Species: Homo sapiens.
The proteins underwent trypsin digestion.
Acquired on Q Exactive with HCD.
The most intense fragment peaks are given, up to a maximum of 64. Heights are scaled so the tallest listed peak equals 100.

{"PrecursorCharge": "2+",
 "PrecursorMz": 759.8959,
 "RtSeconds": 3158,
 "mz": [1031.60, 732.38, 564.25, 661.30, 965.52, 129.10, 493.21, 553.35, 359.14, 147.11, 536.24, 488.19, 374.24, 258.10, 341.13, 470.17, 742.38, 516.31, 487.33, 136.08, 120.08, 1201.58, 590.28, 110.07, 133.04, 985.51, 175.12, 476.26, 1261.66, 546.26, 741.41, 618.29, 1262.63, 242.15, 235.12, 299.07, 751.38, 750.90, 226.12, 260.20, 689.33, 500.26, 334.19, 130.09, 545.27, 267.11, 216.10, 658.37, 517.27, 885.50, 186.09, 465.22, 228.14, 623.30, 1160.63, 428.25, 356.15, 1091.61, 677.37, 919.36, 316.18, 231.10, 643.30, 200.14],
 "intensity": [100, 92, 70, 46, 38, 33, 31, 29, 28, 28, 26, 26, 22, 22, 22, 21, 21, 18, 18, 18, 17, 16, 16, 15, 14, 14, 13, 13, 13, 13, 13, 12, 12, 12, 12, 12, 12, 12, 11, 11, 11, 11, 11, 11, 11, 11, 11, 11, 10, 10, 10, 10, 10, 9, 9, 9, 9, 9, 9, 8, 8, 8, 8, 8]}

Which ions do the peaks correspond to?
147.11  y1 +K
260.20  y2 +I
374.24  y3 +N
487.33  y4 +I
1031.60  y9
516.31  y9++
1160.63  y10 +E
258.10  b2 +C[Carbamidomethyl]P
359.14  b3 +T
488.19  b4 +E
919.36  b8
129.10  y1-H2O
130.09  y1-NH3
341.13  b3-H2O
470.17  b4-H2O
133.04  a1
750.90  parent-H2O++
751.38  parent-NH3++
545.27  int PGNYI
658.37  int PGNYII
136.08  immonium Y

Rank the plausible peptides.
C[Carbamidomethyl]PTEPGNYIINIK (almost certain, 99%)

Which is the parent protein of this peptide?
Filamin-A (FLNA, P21333), residues 2107 to 2119.